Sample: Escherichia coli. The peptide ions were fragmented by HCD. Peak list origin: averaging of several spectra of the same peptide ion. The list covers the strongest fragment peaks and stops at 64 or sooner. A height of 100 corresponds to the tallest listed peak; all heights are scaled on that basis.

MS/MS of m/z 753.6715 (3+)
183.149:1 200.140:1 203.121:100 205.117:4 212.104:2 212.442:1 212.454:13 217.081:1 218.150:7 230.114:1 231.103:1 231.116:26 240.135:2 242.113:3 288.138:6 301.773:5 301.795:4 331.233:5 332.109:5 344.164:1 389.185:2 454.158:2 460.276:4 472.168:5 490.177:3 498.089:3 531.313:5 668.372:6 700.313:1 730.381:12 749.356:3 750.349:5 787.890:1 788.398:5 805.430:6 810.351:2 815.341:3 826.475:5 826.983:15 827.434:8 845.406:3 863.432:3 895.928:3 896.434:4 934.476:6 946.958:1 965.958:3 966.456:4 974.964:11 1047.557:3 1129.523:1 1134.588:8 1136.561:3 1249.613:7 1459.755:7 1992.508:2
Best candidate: MVGTT[Phospho]DDPIDSLEHHAEIAK
How sure: low
Other possibilities: MVGT[Phospho]TDDPIDSLEHHAEIAK, low
Protein's organism: Escherichia coli
Peak annotations, taking the likeliest candidate:
183.149 1 none
200.140 1 y2-H2O
203.121 100 a2
205.117 4 none
212.104 2 none
212.442 1 none
212.454 13 none
217.081 1 none
218.150 7 y2
230.114 1 none
231.103 1 none
231.116 26 b2
240.135 2 none
242.113 3 none
288.138 6 b3
301.773 5 none
301.795 4 none
331.233 5 y3
332.109 5 none
344.164 1 none
389.185 2 b4
454.158 2 none
460.276 4 y4
472.168 5 none
490.177 3 none
498.089 3 none
531.313 5 y5
668.372 6 y6
700.313 1 none
730.381 12 y13++
749.356 3 none
750.349 5 none
787.890 1 y14++
788.398 5 y7-NH3
805.430 6 y7
810.351 2 none
815.341 3 none
826.475 5 none
826.983 15 none
827.434 8 none
845.406 3 y15++
863.432 3 none
895.928 3 none
896.434 4 none
934.476 6 y8
946.958 1 none
965.958 3 y18-H3PO4++
966.456 4 y18-H3PO4++ 13C
974.964 11 none
1047.557 3 y9
1129.523 1 none
1134.588 8 y10
1136.561 3 none
1249.613 7 y11
1459.755 7 y13
1992.508 2 none